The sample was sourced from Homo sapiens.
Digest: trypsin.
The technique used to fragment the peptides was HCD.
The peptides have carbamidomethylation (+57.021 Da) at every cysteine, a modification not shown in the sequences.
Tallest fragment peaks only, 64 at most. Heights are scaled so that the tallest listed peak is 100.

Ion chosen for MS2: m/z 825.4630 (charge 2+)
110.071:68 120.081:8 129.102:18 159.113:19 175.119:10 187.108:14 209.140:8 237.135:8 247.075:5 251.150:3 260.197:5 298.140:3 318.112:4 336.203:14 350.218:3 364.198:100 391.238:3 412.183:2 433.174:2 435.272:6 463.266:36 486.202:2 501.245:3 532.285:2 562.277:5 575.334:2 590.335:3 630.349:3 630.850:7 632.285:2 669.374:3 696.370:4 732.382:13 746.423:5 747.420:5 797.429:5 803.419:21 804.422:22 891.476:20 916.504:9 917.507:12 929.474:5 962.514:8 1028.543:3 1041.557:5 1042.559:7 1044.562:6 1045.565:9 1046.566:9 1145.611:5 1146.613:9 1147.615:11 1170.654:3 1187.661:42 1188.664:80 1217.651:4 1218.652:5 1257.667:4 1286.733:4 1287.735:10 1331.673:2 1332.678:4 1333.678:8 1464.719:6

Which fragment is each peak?
y2+ +LK (260.197) | y3+ +M (391.238) | y5+ +AQ (590.335) | y8+ +PGF (891.476) | y9+ +A (962.514) | y11+ +PK (1187.661) | y12+ +V (1286.733) | b3+ +[+42.0106]-ALH (364.198) | b4+ +V (463.266) | b12++ (630.349) | y1-H2O+ (129.102) | a3+ (336.203) | a4+ (435.272) | int(HV-CO) (209.140) | int(HV) (237.135) | int(LH) (251.150) | int(LHV) (350.218) | int(PGFAQ) (501.245) | int(PGFAQM) (632.285) | H immonium (110.071) | F immonium (120.081)

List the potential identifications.
[+42.0106]-ALHVPKAPGFAQMLK (98%)

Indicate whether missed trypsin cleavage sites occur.
n = 1; after K6.